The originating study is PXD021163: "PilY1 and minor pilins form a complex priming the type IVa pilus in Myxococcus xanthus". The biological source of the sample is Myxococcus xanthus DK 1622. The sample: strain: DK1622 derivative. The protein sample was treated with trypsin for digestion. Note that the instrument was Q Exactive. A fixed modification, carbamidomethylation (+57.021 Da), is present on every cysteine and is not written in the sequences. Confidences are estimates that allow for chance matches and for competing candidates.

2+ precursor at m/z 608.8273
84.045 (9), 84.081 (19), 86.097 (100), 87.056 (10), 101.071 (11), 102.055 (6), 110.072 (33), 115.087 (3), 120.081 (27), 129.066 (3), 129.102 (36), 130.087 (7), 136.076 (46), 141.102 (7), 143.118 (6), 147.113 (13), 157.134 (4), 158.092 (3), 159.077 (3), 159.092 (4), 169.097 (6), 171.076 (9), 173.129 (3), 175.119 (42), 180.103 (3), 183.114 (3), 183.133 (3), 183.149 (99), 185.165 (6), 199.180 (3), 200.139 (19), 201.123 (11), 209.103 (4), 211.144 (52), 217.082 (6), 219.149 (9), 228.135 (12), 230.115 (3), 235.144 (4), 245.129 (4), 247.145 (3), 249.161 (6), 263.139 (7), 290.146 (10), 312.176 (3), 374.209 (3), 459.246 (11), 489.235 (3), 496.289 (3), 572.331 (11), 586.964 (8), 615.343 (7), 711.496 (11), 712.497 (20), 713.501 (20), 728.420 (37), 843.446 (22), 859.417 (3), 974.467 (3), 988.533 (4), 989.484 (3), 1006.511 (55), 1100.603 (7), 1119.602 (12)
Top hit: PLYDGVIFHR (99%)
Monoisotopic mass: 1215.6400 Da
Backbone bonds with an ion: 8 of 9
Source protein: Peptidyl-prolyl cis-trans isomerase (MXAN_1176, Q1DD37)
Location: 123-132
Observed mass: 1215.640 Da
Annotation:
86.097  immonium L/I
110.072  immonium H
120.081  immonium F
136.076  immonium Y
158.092  y1-NH3
175.119  y1
183.149  a2
211.144  b2
312.176  y2
374.209  b3
459.246  y3
489.235  b4
572.331  y4
728.420  y6
843.446  y7
989.484  y8-NH3
1006.511  y8
1119.602  y9